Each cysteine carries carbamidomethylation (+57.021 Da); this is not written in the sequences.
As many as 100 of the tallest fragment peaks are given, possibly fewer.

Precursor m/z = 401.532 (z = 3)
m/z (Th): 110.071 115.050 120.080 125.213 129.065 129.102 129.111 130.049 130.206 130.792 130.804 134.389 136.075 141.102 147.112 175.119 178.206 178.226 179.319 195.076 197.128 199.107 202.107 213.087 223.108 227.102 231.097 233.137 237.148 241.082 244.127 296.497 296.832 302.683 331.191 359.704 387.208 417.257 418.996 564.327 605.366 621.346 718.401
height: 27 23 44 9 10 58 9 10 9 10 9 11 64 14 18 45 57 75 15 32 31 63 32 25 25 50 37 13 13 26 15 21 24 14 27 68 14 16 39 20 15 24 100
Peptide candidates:
* EEPEPGFK[GG]R (0.99)
Modifications: a diglycine remnant of ubiquitin on K8; Elemental formula: C52H79N15O18; Monoisotopic mass: 1201.5728 Da; Explained intensity: 30%; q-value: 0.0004; Protein's organism: Homo sapiens; Order not shown by the fragments: E1-E4
Ions assigned:
718.401 y5
359.704 y5++
175.119 y1
120.080 Imm-F
231.097 a2
241.082 b2-H2O
621.346 y4
564.327 y3
417.257 y2

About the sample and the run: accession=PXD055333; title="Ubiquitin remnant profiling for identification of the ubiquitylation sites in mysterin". The sample derives from Homo sapiens. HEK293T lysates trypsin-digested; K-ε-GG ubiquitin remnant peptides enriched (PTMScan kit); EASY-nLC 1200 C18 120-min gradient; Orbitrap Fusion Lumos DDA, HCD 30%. Conditions of this sample: strain: HEK293T; material: cells; genotype: mysterin RING finger mutant (H4014N) overexpression; extract: K-ε-GG ubiquitin remnant peptide enrichment. Cleavage enzyme: trypsin. Recorded with HCD fragmentation (instrument: Orbitrap Fusion Lumos).